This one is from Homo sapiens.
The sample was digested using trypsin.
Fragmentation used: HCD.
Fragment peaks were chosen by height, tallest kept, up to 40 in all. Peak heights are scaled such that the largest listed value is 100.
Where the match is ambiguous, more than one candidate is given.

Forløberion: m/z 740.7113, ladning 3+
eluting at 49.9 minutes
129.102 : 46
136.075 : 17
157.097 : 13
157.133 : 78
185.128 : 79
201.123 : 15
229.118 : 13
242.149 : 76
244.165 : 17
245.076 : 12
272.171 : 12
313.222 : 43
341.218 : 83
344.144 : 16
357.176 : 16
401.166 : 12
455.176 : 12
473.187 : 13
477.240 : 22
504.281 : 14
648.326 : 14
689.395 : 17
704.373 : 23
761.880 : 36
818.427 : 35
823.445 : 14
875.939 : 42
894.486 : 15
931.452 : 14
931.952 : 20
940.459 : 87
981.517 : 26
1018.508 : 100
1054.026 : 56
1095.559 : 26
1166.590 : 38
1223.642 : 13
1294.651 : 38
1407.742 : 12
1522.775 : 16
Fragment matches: 129.102 is y1-H2O, 136.075 is immonium Y, 157.097 is int GV, 157.133 is a2, 185.128 is b2, 201.123 is int VE-CO, 229.118 is int VE, 242.149 is b3, 244.165 is y2, 245.076 is int ED, 313.222 is a4, 341.218 is b4, 344.144 is int VED, 357.176 is int DIQ, 401.166 is int GVED, 473.187 is int EDID, 504.281 is y4, 704.373 is y12 2+, 761.880 is y13 2+, 818.427 is y14 2+, 823.445 is y6, 875.939 is y15 2+, 894.486 is y7, 931.452 is b17-H2O 2+, 931.952 is b17-NH3 2+, 940.459 is b17 2+, 981.517 is y8, 1018.508 is y18 2+, 1054.026 is y19 2+, 1095.559 is y9, 1166.590 is y10, 1294.651 is y11, 1407.742 is y12, 1522.775 is y13
Best match: IAGVEDIDIQANSAYRYPPK [0.99]
Modified residues: none | Chemical formula: C99H154N26O32 | Error: -4.6 ppm | Share of listed intensity explained: 93% | Backbone bonds with an ion: 17 of 19 | Species: Homo sapiens | Order not fixed by the main ion series: Y15-R16, P19-K20